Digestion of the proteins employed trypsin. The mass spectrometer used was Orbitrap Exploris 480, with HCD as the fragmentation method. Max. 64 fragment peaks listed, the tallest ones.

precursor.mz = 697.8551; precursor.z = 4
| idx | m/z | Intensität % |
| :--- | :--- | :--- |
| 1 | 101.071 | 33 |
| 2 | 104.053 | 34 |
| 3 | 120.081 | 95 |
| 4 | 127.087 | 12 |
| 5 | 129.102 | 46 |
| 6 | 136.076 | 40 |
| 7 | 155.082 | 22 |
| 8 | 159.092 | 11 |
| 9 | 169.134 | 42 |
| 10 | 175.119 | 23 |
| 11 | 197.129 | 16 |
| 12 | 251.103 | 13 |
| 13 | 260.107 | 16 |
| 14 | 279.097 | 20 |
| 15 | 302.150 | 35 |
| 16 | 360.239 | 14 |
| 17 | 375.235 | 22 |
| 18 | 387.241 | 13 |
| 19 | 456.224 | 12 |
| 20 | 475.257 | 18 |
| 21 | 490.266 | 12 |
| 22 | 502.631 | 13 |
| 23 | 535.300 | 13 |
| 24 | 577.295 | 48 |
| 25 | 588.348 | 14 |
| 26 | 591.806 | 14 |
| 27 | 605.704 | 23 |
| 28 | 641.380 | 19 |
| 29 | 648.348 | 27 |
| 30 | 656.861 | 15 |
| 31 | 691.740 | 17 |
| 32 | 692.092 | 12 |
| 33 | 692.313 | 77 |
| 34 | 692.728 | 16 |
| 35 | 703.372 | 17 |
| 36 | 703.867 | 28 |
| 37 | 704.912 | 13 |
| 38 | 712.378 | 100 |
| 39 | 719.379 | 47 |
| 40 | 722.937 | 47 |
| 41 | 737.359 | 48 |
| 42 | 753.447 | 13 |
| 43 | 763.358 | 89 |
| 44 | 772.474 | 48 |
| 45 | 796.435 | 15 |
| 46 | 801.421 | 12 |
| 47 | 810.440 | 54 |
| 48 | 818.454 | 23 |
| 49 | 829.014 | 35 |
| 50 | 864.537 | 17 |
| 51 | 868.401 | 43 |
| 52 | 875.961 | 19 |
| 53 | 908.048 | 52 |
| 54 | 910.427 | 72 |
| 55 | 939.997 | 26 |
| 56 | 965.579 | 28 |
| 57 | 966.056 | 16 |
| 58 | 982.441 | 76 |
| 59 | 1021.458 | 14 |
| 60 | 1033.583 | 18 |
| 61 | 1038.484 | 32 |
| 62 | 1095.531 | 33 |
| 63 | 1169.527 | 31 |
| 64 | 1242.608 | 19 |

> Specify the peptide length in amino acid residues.
It contains 23 residues.

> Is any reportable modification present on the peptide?
No, none to report.

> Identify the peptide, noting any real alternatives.
WRFTQKFTSLQPVMQFADSDSLR, probability 99%

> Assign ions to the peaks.
imm. Q at 101.071; imm. M at 104.053; imm. F at 120.081; imm. W at 159.092; internal PV-28 at 169.134; y1 at 175.119; internal PV at 197.129; internal MQ at 260.107; y3 at 375.235; b11(3+) at 475.257; y5 at 577.295; b9(2+) at 591.806; b10(2+) at 648.348; b11-18(2+) at 703.372; b11-17(2+) at 703.867; b11(2+) at 712.378; y7 at 763.358; b13(2+) at 810.440; b14(2+) at 875.961; y8 at 910.427; b15(2+) at 939.997; y9-17 at 1021.458; y9 at 1038.484; y10 at 1169.527
Probable co-eluting peptide: GPFLNMSDFVNR/2 at m/z 698.84, with b2 at 155.082; b3 at 302.150; y4 at 535.300; y6 at 737.359; y7 at 868.401; y8 at 982.441; y9 at 1095.531